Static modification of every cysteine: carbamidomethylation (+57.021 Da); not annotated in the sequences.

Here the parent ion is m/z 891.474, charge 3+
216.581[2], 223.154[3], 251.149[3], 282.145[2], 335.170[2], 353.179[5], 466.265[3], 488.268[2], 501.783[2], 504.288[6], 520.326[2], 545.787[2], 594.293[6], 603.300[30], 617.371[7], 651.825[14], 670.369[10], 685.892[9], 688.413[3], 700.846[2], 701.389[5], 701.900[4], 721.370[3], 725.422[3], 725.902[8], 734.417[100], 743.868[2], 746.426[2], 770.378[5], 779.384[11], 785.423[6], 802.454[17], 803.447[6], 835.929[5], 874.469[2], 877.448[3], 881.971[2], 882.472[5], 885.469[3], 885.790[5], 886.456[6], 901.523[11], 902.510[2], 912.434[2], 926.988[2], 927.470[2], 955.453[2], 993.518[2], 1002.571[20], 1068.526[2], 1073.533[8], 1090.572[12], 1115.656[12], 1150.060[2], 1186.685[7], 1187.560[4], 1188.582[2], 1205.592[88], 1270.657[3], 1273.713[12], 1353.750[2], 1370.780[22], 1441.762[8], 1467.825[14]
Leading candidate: HIRLPEGTADDPPSALTVNALSNRK [99%]
Mods: none
Explained intensity: 89%
Cleavages seen: 17 of 24
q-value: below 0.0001
Source protein: Beta-phosphoglucomutase (pgcM, Q0RBC9)
Protein's organism: Frankia alni
Precursor neutral mass: 2671.400 Da
Order not fixed by the main ion series: H1-I2, R3-L4, P5-E6, T8-A9, S22-K25
Assignments: a2 223.154; b2 251.149; internal PPS 282.145; internal PPSA 353.179; internal PPSAL 466.265; b9²⁺ 488.268; y9²⁺ 501.783; y4 504.288; b4 520.326; b10²⁺ 545.787; b11-H2O²⁺ 594.293; b11²⁺ 603.300; y5 617.371; b12²⁺ 651.825; y13²⁺ 685.892; y6 688.413; y14-H2O²⁺ 725.422; y14-NH3²⁺ 725.902; y14²⁺ 734.417; b14²⁺ 743.868; b6 746.426; b15-H2O²⁺ 770.378; b15²⁺ 779.384; y7-NH3 785.423; y7 802.454; b7 803.447; b16²⁺ 835.929; b17-H2O²⁺ 877.448; precursor-H2O³⁺ 885.469; precursor-NH3³⁺ 885.790; b17²⁺ 886.456; y8 901.523; b18-H2O²⁺ 926.988; b18-NH3²⁺ 927.470; y9 1002.571; y21-NH3²⁺ 1068.526; b10-NH3 1073.533; b10 1090.572; y10 1115.656; y11 1186.685; b11-H2O 1187.560; b11-NH3 1188.582; b11 1205.592; y12 1273.713; y13-NH3 1353.750; y13 1370.780; y14 1467.825

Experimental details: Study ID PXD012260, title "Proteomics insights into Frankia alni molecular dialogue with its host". The sample comes from Frankia alni ACN14a. Recorded for this sample: strain: ACN14a. Digestion protease: trypsin. MS/MS acquired on Q Exactive.